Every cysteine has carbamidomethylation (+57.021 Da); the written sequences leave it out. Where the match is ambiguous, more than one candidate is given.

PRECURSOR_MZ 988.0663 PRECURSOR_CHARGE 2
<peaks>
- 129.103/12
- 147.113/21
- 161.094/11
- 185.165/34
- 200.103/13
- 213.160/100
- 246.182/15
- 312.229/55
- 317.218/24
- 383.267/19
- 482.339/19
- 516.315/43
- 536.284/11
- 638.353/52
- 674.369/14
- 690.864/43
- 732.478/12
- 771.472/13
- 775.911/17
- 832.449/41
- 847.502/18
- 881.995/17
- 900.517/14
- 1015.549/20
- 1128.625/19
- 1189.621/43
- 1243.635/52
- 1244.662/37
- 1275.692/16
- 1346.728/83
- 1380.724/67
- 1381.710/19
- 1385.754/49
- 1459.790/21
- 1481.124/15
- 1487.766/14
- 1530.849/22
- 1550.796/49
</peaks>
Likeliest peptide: LVVIGLHDIDEAAIAQAVK (very strong, 99%)
PTMs: none
Mass error: +1.6 ppm
Matched intensity: 79%
Bonds covered: 17 of 18
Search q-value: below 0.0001
From protein: Hypothetical CobW (BruAb1_1308, Q57CJ1)
Protein positions: 328-346
Taxon: Brucella abortus
Annotation:
147.11 → y1
246.18 → y2
317.22 → y3
516.32 → y5
771.47 → y8
900.52 → y9
1015.55 → y10
1128.63 → y11
1243.64 → y12
1380.72 → y13
690.86 → y13 2+
1550.80 → y15
775.91 → y15 2+
832.45 → y16 2+
882.00 → y17 2+
213.16 → b2
312.23 → b3
482.34 → b5
732.48 → b7
847.50 → b8
1275.69 → b12
638.35 → b12 2+
1346.73 → b13
1530.85 → b15
129.10 → y1-H2O
185.17 → a2
200.10 → int(AQ)
383.27 → int(VIGL)

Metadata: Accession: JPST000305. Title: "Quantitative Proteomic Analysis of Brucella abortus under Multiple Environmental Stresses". Organism(s): Brucella abortus. Sample conditions: strain: 104-M; material: cells. The protease used was trypsin. MS used: Q Exactive.